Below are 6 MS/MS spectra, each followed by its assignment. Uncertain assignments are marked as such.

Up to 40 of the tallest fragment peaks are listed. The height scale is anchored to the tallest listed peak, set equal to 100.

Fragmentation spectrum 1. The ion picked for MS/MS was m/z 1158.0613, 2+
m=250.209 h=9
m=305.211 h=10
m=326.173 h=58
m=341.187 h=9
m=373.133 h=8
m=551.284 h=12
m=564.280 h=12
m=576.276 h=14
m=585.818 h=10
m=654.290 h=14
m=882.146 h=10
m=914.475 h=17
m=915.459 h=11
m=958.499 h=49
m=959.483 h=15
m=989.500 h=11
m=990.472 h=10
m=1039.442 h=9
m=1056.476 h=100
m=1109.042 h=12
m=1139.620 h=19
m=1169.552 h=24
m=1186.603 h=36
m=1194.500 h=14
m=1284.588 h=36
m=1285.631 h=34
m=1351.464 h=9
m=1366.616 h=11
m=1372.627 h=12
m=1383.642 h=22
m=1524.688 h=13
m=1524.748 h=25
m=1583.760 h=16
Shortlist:
  VGSPLDYSLVDLPSTNGQS[Phospho]PGK[Label:2H(4)] (confidence 0.80)
  other (confidence 0.20)
Neutral mass: 2314.108 Da
Assigned peaks:
m/z 305.211: y3
m/z 1056.476: y10
m/z 1169.552: y11
m/z 1284.588: y12
m/z 1383.642: y13
m/z 1583.760: y15
m/z 341.187: b4
m/z 958.499: y10-H3PO4
m/z 1039.442: y10-NH3
m/z 576.276: y11-H2O 2+
m/z 1186.603: y12-H3PO4
m/z 1366.616: y13-NH3
m/z 551.284: b6-H2O
m/z 914.475: b9-H2O
m/z 326.173: internal-PLD

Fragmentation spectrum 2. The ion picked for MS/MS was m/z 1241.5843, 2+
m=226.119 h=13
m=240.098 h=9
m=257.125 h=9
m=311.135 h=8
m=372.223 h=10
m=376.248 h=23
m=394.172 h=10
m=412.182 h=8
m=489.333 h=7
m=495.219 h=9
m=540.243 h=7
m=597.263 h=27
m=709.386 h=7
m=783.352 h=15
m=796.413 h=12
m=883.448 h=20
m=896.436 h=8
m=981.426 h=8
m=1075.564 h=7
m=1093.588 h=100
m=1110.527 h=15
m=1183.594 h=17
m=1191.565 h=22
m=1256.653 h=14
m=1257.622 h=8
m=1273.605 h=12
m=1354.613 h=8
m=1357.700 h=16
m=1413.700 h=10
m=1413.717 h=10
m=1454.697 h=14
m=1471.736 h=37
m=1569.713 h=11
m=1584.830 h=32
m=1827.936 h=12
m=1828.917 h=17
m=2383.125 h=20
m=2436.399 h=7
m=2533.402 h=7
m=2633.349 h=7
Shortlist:
  QQATQGWINTYPLSSGMSTIS[Phospho]K[Label:2H(4)] (confidence 0.45)
  QQATQGWINTYPLSSGMS[Phospho]TISK[Label:2H(4)] (confidence 0.25)
  QQATQGWINTYPLSSGMST[Phospho]ISK[Label:2H(4)] (confidence 0.15)
These differ only in where the modification sits.
Neutral mass: 2481.154 Da
Assigned peaks, assuming the first:
m/z 981.426: y9
m/z 1191.565: y11
m/z 1569.713: y14
m/z 257.125: b2
m/z 709.386: y7-H3PO4
m/z 796.413: y8-H3PO4
m/z 883.448: y9-H3PO4
m/z 1093.588: y11-H3PO4
m/z 1256.653: y12-H3PO4
m/z 1357.700: y13-H3PO4
m/z 1471.736: y14-H3PO4
m/z 1584.830: y15-H3PO4
m/z 1827.936: y17-H3PO4
m/z 240.098: b2-NH3
m/z 311.135: b3-NH3
m/z 412.182: b4-NH3
m/z 540.243: b5-NH3
m/z 597.263: b6-NH3
m/z 1110.527: b10-H2O
m/z 1273.605: b11-H2O

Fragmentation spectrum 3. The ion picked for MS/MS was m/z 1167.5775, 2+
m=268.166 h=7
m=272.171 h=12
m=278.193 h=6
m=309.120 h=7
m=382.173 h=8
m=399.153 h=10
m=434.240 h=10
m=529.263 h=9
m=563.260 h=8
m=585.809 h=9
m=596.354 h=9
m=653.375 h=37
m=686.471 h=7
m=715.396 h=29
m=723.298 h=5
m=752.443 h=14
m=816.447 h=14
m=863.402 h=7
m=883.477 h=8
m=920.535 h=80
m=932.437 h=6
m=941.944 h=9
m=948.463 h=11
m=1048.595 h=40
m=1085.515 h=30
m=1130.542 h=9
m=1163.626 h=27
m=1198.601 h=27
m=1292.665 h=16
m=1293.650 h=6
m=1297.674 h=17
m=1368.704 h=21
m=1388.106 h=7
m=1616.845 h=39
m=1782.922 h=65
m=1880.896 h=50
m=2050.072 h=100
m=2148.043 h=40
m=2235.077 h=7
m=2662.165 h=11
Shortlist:
  VSPGLPS[Phospho]PNLEN[Deamidated]GAPAVGPVQPR (confidence 0.90)
Neutral mass: 2333.140 Da
Assigned peaks:
m/z 272.171: y2
m/z 596.354: y5
m/z 653.375: y6
m/z 752.443: y7
m/z 920.535: y9
m/z 1048.595: y11
m/z 1163.626: y12
m/z 1292.665: y13
m/z 1616.845: y16
m/z 1880.896: y18
m/z 2148.043: y21
m/z 2235.077: y22
m/z 1782.922: y18-H3PO4
m/z 932.437: y18-NH3 2+
m/z 2050.072: y21-H3PO4
m/z 268.166: internal-PGL

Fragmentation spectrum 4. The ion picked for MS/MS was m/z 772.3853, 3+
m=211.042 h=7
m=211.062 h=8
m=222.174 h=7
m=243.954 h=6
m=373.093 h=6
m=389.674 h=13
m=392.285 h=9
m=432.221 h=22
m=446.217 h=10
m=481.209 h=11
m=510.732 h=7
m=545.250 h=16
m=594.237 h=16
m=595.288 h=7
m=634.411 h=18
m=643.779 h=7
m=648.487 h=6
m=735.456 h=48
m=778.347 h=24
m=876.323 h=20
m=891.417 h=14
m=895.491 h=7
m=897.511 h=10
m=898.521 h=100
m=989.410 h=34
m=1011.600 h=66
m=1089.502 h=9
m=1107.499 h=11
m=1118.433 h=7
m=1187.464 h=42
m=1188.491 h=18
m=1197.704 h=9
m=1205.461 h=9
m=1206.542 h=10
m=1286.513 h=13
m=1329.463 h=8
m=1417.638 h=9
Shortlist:
  R[Label:13C(6)]QSS[Phospho]ESDIESVIYTIEAVAK[Label:2H(4)] (confidence 0.35)
  R[Label:13C(6)]QSSES[Phospho]DIESVIYTIEAVAK[Label:2H(4)] (confidence 0.30)
  R[Label:13C(6)]QS[Phospho]SESDIESVIYTIEAVAK[Label:2H(4)] (confidence 0.30)
These differ only in where the modification sits.
Neutral mass: 2314.134 Da
Assigned peaks, assuming the first:
m/z 222.174: y2
m/z 392.285: y4
m/z 634.411: y6
m/z 735.456: y7
m/z 898.521: y8
m/z 1011.600: y9
m/z 1197.704: y11
m/z 876.323: b7
m/z 989.410: b8
m/z 1118.433: b9
m/z 1205.461: b10
m/z 1417.638: b12
m/z 778.347: b7-H3PO4
m/z 389.674: b7-H3PO4 2+
m/z 891.417: b8-H3PO4
m/z 446.217: b8-H3PO4 2+
m/z 510.732: b9-H3PO4 2+
m/z 1107.499: b10-H3PO4
m/z 1187.464: b10-H2O
m/z 594.237: b10-H2O 2+
m/z 1286.513: b11-H2O
m/z 643.779: b11-H2O 2+

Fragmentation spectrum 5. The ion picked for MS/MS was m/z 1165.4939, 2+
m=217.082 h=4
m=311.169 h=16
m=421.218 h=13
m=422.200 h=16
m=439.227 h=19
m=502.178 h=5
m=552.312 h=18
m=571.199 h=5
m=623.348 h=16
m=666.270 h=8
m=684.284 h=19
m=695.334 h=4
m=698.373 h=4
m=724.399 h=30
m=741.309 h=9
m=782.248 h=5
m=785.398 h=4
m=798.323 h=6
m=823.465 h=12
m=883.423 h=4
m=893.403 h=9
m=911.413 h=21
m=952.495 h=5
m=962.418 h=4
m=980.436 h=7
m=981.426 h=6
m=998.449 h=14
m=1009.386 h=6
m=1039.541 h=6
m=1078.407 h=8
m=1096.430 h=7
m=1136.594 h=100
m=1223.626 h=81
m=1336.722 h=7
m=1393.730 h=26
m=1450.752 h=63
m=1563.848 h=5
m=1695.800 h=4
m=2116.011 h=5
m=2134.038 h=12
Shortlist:
  SES[Phospho]TDS[Phospho]LGGLSPSEVTAIQC[Carbamidomethyl]K[Label:2H(4)] (confidence 0.55)
  SEST[Phospho]DS[Phospho]LGGLSPSEVTAIQC[Carbamidomethyl]K[Label:2H(4)] (confidence 0.30)
  S[Phospho]ESTDS[Phospho]LGGLSPSEVTAIQC[Carbamidomethyl]K[Label:2H(4)] (confidence 0.10)
These differ only in where the modification sits.
Neutral mass: 2328.973 Da
Assigned peaks, assuming the first:
m/z 311.169: y2
m/z 439.227: y3
m/z 552.312: y4
m/z 623.348: y5
m/z 724.399: y6
m/z 823.465: y7
m/z 1039.541: y9
m/z 1136.594: y10
m/z 1223.626: y11
m/z 1336.722: y12
m/z 1393.730: y13
m/z 1450.752: y14
m/z 1563.848: y15
m/z 217.082: b2
m/z 421.218: y3-H2O
m/z 422.200: y3-NH3
m/z 502.178: b5-H3PO4
m/z 1009.386: b10-H3PO4
m/z 1096.430: b11-H3PO4

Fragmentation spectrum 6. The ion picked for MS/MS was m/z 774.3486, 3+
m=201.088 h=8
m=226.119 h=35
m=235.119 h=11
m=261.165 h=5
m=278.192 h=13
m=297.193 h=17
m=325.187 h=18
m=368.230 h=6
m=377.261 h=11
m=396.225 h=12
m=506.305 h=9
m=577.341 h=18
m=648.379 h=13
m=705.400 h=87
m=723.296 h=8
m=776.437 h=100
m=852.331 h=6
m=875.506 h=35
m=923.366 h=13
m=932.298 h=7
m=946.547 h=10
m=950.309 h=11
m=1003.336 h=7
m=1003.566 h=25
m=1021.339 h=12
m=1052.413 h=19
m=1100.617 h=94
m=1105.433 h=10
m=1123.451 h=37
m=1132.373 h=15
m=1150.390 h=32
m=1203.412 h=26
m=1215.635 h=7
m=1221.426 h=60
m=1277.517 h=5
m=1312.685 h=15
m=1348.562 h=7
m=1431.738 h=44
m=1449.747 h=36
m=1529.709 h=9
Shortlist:
  EMAHGS[Phospho]QEAEAPGAVAGAAEVPR[Label:13C(6)] (confidence 0.99)
Neutral mass: 2320.024 Da
Assigned peaks:
m/z 278.192: y2
m/z 377.261: y3
m/z 506.305: y4
m/z 577.341: y5
m/z 648.379: y6
m/z 705.400: y7
m/z 776.437: y8
m/z 875.506: y9
m/z 946.547: y10
m/z 1003.566: y11
m/z 1100.617: y12
m/z 950.309: b8
m/z 1021.339: b9
m/z 1150.390: b10
m/z 1221.426: b11
m/z 261.165: y2-NH3
m/z 723.296: b7-H3PO4
m/z 852.331: b8-H3PO4
m/z 932.298: b8-H2O
m/z 923.366: b9-H3PO4
m/z 1003.336: b9-H2O
m/z 1052.413: b10-H3PO4
m/z 1132.373: b10-H2O
m/z 1123.451: b11-H3PO4
m/z 1203.412: b11-H2O
m/z 1277.517: b13-H3PO4
m/z 1348.562: b14-H3PO4
m/z 201.088: internal-EA
m/z 226.119: internal-APG
m/z 325.187: internal-PGAV
m/z 396.225: internal-PGAVA

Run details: Derived from Homo sapiens. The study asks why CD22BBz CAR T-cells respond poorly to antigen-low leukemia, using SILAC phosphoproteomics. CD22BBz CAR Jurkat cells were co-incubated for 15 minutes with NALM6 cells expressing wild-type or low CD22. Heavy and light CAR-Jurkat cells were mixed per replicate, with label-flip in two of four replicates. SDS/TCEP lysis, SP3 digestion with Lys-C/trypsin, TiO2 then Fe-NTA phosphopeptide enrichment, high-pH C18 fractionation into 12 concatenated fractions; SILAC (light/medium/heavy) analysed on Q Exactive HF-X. Proteins were cut into peptides with trypsin. The measurements were made on Q Exactive HF-X. Charge deconvolution was applied to those fragments whose charge was readable.